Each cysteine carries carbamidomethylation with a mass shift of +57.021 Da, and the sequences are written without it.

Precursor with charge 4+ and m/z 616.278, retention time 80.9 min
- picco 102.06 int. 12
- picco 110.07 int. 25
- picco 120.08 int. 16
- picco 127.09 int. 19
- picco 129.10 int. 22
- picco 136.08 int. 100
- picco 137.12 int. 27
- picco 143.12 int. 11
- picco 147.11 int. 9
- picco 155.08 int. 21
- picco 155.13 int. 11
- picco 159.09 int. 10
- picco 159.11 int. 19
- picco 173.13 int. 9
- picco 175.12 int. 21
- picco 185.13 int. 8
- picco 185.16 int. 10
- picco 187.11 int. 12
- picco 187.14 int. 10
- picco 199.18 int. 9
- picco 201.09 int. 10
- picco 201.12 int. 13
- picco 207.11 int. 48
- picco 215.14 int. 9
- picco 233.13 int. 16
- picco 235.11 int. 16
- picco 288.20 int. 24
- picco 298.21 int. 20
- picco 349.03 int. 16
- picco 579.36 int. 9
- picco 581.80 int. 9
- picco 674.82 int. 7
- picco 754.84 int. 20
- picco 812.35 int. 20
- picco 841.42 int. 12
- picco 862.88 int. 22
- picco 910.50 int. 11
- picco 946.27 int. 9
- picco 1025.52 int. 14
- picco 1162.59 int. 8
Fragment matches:
175.12 y1
288.20 y2
579.36 y4
910.50 y7
1025.52 y8
1162.59 y9
581.80 y9²⁺
674.82 y11²⁺
754.84 y12²⁺
812.35 y13²⁺
862.88 y14²⁺
235.11 b2
207.11 a2
127.09 internal-GP-CO
155.08 internal-GP
159.11 internal-SV-CO
173.13 internal-VT-CO
187.11 internal-SV
201.12 internal-VT
102.06 imm E
110.07 imm H
136.08 imm Y
Proposed sequence: AYGPYSVTN(deam)CGEHDTTEYKLR - confident, 99%
Modifications: deamidation on N9; Formula: C106H156N28O38S; Monoisotopic mass: 2461.0856 Da; Intensity explained: 66%; From protein: Tyrosine-protein phosphatase non-receptor type 6 (PTPN6, P29350); Location: 373-393; Residues the ladder does not order: A1-Y2, G3-V7, G11-E12, T15-E17, Y18-K19

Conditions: The sample was prepared from Homo sapiens. Conditions of this sample: material: breast tumour tissue (FFPE) spiked with super-SILAC mix. Proteins were proteolysed with trypsin. Fragmentation used: HCD.